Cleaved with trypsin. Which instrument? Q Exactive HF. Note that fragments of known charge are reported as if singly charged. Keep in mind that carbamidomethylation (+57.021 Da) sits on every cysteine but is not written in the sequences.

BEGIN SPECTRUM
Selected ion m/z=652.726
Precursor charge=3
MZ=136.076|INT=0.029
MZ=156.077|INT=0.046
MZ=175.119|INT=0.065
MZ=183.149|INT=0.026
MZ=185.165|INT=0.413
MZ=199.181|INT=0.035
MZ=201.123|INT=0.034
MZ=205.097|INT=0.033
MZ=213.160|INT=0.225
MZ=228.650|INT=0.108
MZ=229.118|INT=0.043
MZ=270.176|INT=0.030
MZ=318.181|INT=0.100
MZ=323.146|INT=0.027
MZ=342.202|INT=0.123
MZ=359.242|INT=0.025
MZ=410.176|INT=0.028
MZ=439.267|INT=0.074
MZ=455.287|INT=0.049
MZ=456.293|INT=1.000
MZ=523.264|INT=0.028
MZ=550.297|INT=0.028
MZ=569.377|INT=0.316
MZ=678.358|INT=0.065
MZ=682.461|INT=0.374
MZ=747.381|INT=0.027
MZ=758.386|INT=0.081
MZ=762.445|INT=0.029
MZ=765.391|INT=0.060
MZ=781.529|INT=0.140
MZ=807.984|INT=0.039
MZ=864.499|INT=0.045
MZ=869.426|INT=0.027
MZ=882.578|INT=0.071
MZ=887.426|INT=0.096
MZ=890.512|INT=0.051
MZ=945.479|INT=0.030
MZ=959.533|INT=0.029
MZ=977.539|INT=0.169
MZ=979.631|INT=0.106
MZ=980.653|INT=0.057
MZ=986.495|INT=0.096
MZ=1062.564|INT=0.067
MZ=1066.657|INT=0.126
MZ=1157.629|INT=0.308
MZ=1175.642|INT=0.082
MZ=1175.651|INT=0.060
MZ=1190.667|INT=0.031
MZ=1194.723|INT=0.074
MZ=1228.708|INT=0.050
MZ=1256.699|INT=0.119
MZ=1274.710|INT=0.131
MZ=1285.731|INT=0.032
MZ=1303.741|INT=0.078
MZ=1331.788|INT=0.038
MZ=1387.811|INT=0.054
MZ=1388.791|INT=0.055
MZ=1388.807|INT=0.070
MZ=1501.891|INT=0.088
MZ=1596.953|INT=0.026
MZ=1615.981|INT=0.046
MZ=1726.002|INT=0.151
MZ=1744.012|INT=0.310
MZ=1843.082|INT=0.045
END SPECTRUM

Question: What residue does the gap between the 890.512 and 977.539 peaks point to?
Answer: A residue mass of 87.032, that of serine (S), matches the observed gap of 87.027.

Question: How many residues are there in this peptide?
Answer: Residues: 18.

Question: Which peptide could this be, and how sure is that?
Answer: LVELLGHQSPTVLIPALR (confidence 0.99)

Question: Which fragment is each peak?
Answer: 175.119 = y1, 185.165 = a2, 201.123 = internal TV, 213.160 = b2, 228.650 = y4++, 229.118 = internal VE, 323.146 = internal GHQ, 342.202 = b3, 359.242 = y3, 410.176 = internal GHQS, 439.267 = y4-NH3, 455.287 = b4, 456.293 = y4, 569.377 = y5, 682.461 = y6, 762.445 = b7, 781.529 = y7, 807.984 = y15++, 882.578 = y8, 890.512 = b8, 959.533 = b9-H2O, 977.539 = b9, 979.631 = y9, 1066.657 = y10, 1157.629 = b11-H2O, 1175.642 = b11, 1194.723 = y11, 1256.699 = b12-H2O, 1274.710 = b12, 1331.788 = y12, 1388.807 = y13, 1501.891 = y14, 1596.953 = y15-H2O, 1726.002 = y16-H2O, 1744.012 = y16, 1843.082 = y17

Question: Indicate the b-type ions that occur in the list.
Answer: b2, b3, b4, b7, b8, b9, b11 and b12.